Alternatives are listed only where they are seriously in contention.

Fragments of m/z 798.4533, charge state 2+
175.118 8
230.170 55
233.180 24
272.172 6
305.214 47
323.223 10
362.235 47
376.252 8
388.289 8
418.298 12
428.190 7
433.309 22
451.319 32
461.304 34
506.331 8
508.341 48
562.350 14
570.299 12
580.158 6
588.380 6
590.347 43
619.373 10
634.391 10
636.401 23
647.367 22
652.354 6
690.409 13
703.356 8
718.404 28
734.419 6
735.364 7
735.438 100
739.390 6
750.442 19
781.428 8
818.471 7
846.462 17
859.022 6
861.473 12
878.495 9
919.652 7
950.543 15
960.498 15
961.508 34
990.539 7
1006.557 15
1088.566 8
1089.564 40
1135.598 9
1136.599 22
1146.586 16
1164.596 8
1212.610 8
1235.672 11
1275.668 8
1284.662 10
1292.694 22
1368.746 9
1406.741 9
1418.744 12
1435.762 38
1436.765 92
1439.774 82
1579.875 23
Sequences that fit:
* (tmtpro)-GVEGAQNQGK(tmtpro) (prob. 99%)
Chemical formula: C55[13C]14H116N16[15N]4O22
Mass error: -0.2 ppm
From protein: Ribosome-binding protein 1 (Rrbp1, Q99PL5)
Order not fixed by the main ion series: none
Ions assigned: 305.214 [cleaved tag]; 362.235 [b1]; 428.190 [internal-QNQG]; 433.309 [a2]; 451.319 [y1]; 461.304 [b2]; 508.341 [y2]; 562.350 [a3]; 590.347 [b3]; 619.373 [y3-NH3]; 636.401 [y3]; 647.367 [b4]; 690.409 [a5]; 718.404 [b5]; 750.442 [y4]; 818.471 [a6]; 846.462 [b6]; 861.473 [y5-NH3]; 878.495 [y5]; 960.498 [b7]; 1006.557 [y7]; 1088.566 [b8]; 1135.598 [y8]

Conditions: Sampled organism(s): Mus musculus. The sample: strain: C57BL/6J; genotype: wild type; mixed in run: ages 6, 15, 24 and 30 months. Enzyme used for proteolysis: trypsin. Acquisition instrument: Orbitrap Fusion Lumos.